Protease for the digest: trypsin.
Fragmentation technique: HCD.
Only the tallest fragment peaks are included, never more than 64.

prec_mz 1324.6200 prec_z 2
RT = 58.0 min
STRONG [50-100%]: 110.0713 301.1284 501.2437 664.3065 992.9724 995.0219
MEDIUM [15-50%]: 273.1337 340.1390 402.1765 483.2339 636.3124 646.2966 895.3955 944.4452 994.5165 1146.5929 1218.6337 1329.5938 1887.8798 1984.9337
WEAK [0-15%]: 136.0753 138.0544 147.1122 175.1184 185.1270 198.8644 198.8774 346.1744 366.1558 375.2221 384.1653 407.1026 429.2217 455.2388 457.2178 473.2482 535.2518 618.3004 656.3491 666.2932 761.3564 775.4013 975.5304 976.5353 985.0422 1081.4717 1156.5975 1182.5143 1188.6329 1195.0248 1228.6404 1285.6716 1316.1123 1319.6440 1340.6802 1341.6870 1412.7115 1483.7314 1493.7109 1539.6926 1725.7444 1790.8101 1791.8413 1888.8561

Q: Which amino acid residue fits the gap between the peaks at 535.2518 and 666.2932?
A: The gap amounts to 131.0414; the matching residue is methionine (M) at residue mass 131.0405.

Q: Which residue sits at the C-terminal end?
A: Lysine, K.

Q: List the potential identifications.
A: HYTVYPPPHQVFTWTQMC(cam)DIK
How sure: 0.99

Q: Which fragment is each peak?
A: 147.1122 y1 +K; 375.2221 y3 +DI; 535.2518 y4 +C(cam); 666.2932 y5 +M; 895.3955 y7 +TQ; 1081.4717 y8 +W; 1182.5143 y9 +T; 1329.5938 y10 +F; 1790.8101 y14; 1887.8798 y15 +P; 944.4452 y15^2+; 1984.9337 y16 +P; 992.9724 y16^2+; 301.1284 b2 +HY; 402.1765 b3 +T; 501.2437 b4 +V; 664.3065 b5 +Y; 761.3564 b6 +P; 1319.6440 b11; 1195.0248 b19^2+; 1539.6926 y12-NH3; 384.1653 b3-H2O; 483.2339 b4-H2O; 646.2966 b5-H2O; 273.1337 a2; 473.2482 a4; 636.3124 a5; 1316.1123 parent-NH3^2+; 407.1026 internal MC(cam)D; 429.2217 internal PPPH; 656.3491 internal PPPHQV; 110.0713 imm H; 136.0753 imm Y

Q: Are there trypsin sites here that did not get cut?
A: No missed cleavages.

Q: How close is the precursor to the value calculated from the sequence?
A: m/z calculated: 1324.6249. Resulting error: -3.7 ppm.

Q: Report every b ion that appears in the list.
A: b2, b3, b4, b5, b6, b11 and b19.